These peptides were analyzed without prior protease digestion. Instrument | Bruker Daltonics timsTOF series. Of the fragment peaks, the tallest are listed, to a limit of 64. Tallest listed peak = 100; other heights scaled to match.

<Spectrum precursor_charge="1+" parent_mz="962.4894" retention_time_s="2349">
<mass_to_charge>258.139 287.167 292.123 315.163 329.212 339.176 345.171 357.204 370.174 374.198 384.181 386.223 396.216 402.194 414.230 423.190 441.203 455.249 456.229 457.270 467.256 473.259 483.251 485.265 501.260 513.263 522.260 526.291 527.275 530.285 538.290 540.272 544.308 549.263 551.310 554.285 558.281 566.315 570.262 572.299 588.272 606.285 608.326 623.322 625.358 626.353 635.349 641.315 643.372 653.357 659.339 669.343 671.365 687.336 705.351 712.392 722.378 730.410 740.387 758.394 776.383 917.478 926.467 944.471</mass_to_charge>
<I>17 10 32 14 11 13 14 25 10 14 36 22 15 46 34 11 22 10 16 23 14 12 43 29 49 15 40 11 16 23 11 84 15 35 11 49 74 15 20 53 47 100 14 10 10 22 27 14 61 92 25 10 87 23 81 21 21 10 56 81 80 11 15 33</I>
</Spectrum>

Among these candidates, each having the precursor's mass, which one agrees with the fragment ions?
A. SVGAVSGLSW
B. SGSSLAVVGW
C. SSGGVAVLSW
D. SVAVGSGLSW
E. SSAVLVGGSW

Candidate D.

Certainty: near certain
Marked peaks: 258.139 = b3, 292.123 = y2, 315.163 = int. AVGS, 329.212 = a4, 345.171 = int. SGLS, 357.204 = b4, 396.216 = b5-H2O, 414.230 = b5, 473.259 = a6, 483.251 = b6-H2O, 501.260 = b6, 530.285 = a7, 540.272 = b7-H2O, 549.263 = y5, 558.281 = b7, 588.272 = y6-H2O, 606.285 = y6, 643.372 = a8, 653.357 = b8-H2O, 671.365 = b8, 687.336 = y7-H2O, 705.351 = y7, 730.410 = a9, 740.387 = b9-H2O, 758.394 = b9, 776.383 = y8, 944.471 = parent-H2O